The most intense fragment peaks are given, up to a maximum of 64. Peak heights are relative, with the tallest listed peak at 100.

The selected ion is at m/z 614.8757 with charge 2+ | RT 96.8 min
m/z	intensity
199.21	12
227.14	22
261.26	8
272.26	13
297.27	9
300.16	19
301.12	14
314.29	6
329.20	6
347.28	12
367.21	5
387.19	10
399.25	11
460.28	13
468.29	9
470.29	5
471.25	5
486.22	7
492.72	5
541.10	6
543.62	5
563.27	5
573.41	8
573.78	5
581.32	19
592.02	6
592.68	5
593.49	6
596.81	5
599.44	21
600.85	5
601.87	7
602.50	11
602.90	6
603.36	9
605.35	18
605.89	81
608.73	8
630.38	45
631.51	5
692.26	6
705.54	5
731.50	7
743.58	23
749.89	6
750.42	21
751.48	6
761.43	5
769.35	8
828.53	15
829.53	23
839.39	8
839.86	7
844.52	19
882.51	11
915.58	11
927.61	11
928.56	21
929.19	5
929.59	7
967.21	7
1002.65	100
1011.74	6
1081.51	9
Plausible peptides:
- LLSATLGLLEAK, 99%
Elemental formula: C56H101N13O17
Calculated monoisotopic mass: 1227.7438 Da
Error: -5.7 ppm
Explained intensity: 55%
Bond coverage: 9 of 11
Taxon: Prymnesium parvum
Neutral mass: 1227.737 Da
Residues the ladder does not order: A11-K12
Peak identities: a2 = 199.21, b2 = 227.14, b3 = 314.29, y3-H2O = 329.20, y3 = 347.28, b4-H2O = 367.21, y4 = 460.28, b5-H2O = 468.29, b5 = 486.22, y5 = 573.41, b6-H2O = 581.32, b6 = 599.44, prec-H2O^2 = 605.89, y6 = 630.38, y6+i = 631.51, y7 = 743.58, b8 = 769.35, y8 = 844.52, b9 = 882.51, y9 = 915.58, y10 = 1002.65, b10 = 1011.74

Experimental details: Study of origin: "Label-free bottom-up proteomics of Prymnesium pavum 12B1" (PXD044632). The sample analysed here came from Prymnesium parvum. Proteolysis was carried out with trypsin. Recorded with CID fragmentation (instrument: Orbitrap Fusion). Fragments were measured at unit resolution, so match them within 0.5 m/z.